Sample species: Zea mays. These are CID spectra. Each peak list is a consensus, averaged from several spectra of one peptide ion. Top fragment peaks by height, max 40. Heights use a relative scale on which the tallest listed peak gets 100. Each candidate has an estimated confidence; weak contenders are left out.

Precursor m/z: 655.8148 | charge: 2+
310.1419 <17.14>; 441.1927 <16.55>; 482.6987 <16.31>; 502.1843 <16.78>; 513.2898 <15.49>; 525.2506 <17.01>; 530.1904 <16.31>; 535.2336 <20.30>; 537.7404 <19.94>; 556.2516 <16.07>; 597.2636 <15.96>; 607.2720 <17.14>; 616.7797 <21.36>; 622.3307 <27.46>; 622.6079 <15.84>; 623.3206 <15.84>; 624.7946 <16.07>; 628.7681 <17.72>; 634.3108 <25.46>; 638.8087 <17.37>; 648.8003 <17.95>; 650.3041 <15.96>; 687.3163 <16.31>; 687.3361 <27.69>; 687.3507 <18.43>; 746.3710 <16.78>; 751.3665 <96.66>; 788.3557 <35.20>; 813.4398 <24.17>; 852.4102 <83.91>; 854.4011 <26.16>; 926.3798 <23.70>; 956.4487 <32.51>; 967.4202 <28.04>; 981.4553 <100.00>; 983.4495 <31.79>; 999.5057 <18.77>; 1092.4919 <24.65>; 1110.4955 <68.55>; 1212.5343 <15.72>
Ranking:
* VTEETEVYANR [99%]
Formula: C55H87N15O22; Intensity explained: 43%; Order taken from the database: V1-T2, Y8-R11
Fragment matches: b4-H2O+ = 441.1927; y10-H2O++ = 597.2636; y5+ = 622.3307; y6+ = 751.3665; b7+ = 788.3557; y7+ = 852.4102; y8+ = 981.4553; y9-H2O+ = 1092.4919; y9+ = 1110.4955